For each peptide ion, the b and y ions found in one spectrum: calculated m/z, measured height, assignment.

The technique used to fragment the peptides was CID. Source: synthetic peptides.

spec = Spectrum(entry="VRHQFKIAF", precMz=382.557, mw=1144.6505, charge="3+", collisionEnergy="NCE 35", ions=[(166.086, 95, "y1"), (197.121, 12, "b3(2+)"), (237.123, 11, "y2"), (239.655, 11, "y4(2+)"), (256.177, 15, "b2"), (261.151, 19, "b4(2+)"), (313.189, 9, "y5(2+)"), (334.685, 7, "b5(2+)"), (350.207, 8, "y3"), (377.218, 53, "y6(2+)"), (393.236, 33, "b3"), (398.732, 8, "b6(2+)"), (445.748, 38, "y7(2+)"), (455.275, 22, "b7(2+)"), (478.302, 10, "y4"), (490.793, 100, "b8(2+)"), (521.294, 7, "b4"), (523.798, 9, "y8(2+)"), (625.371, 15, "y5"), (668.363, 6, "b5"), (753.429, 2, "y6")])

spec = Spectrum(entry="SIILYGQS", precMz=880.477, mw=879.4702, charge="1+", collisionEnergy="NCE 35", ions=[(291.130, 1, "y3"), (314.207, 14, "b3"), (427.292, 28, "b4"), (454.193, 34, "y4"), (567.277, 41, "y5"), (590.355, 61, "b5"), (647.376, 32, "b6"), (680.361, 26, "y6"), (775.435, 100, "b7"), (793.445, 2, "y7")])

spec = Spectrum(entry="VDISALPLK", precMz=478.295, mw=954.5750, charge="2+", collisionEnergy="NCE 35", ions=[(147.113, 2, "y1"), (215.103, 31, "b2"), (260.197, 1, "y2"), (328.187, 17, "b3"), (357.250, 41, "y3"), (371.247, 24, "y7(2+)"), (415.219, 23, "b4"), (470.334, 63, "y4"), (486.256, 16, "b5"), (541.371, 52, "y5"), (599.340, 27, "b6"), (628.403, 98, "y6"), (696.393, 1, "b7"), (741.487, 100, "y7"), (809.477, 9, "b8"), (856.514, 14, "y8")])

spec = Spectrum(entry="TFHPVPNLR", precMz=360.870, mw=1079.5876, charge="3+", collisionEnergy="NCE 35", ions=[(175.119, 11, "y1"), (201.627, 3, "y3(2+)"), (249.123, 5, "b2"), (250.153, 82, "y4(2+)"), (288.203, 5, "y2"), (291.655, 60, "b5(2+)"), (340.182, 9, "b6(2+)"), (348.214, 18, "y6(2+)"), (386.182, 9, "b3"), (402.246, 11, "y3"), (416.743, 11, "y7(2+)"), (453.745, 3, "b8(2+)"), (483.235, 5, "b4"), (490.277, 28, "y8(2+)"), (499.299, 100, "y4"), (582.303, 26, "b5"), (695.420, 3, "y6")])

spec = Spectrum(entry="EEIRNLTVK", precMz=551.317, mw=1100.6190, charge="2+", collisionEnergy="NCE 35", ions=[(230.660, 3, "y4(2+)"), (246.181, 14, "y2"), (259.092, 4, "b2"), (347.229, 9, "y3"), (365.732, 2, "y6(2+)"), (378.206, 1, "b6(2+)"), (422.274, 100, "y7(2+)"), (428.730, 5, "b7(2+)"), (460.313, 6, "y4"), (478.264, 24, "b8(2+)"), (486.795, 38, "y8(2+)"), (528.278, 6, "b4"), (574.356, 6, "y5"), (642.321, 2, "b5"), (730.457, 3, "y6"), (755.405, 12, "b6"), (843.541, 4, "y7"), (856.452, 38, "b7"), (955.521, 58, "b8"), (972.584, 3, "y8")])

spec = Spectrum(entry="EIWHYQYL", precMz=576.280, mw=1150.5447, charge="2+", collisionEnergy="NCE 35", ions=[(243.134, 4, "b2"), (295.165, 55, "y2"), (423.224, 2, "y3"), (429.213, 4, "b3"), (455.216, 2, "y6(2+)"), (510.732, 100, "b7(2+)"), (586.287, 2, "y4"), (723.346, 3, "y5"), (729.336, 3, "b5"), (857.394, 58, "b6"), (909.425, 11, "y6"), (1020.457, 32, "b7")])